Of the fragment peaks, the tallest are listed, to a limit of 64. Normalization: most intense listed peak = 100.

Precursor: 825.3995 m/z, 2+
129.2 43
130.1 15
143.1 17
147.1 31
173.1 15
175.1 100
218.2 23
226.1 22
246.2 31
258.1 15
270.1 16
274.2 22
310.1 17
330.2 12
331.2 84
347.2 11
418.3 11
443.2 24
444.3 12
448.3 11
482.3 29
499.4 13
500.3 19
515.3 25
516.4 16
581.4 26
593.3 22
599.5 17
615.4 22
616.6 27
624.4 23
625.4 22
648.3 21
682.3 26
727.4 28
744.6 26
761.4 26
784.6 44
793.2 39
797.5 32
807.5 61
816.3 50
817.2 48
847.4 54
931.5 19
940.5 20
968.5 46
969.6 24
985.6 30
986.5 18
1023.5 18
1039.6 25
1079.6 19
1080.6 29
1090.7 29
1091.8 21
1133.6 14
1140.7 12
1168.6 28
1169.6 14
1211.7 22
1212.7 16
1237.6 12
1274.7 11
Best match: ALEQERLQAEC[+47.9847]GVR
Probability correct: 90%
Runners-up: none in contention
PTMs: trioxidation on C11; Error: +0.3 ppm; Cleavages seen: 8 of 13; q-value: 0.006; From protein: Death-associated protein kinase 3 (Dapk3, O54784); Organism: Mus musculus; Measured neutral mass: 1648.784 Da; Order not shown by the fragments: A1-E5, L7-Q8
Assignments:
y_1+: 175.1
y_2+: 274.2
y_3+: 331.2
y_4+: 482.3
y_6+: 682.3
y_9+: 1079.6
b_6+: 727.4
b_8+: 968.5
b_9+: 1039.6
b_10+: 1168.6
y_5-H2O+: 593.3
parent-H2O++: 816.3
b_8+ isotope: 969.6
b_10+ isotope: 1169.6

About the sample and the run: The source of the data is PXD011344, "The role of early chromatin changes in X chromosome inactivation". In terms of species, the sample is from Mus musculus. Conditions of this sample: strain: TX1072 female embryonic stem cell line or derived clone; material: embryonic stem cell nuclear extract; extract: anti-FLAG immunoprecipitation, on-bead digest. Digest: trypsin. Spectra were recorded on Orbitrap Fusion using HCD fragmentation. Expect fragment mass errors of up to 0.5 m/z.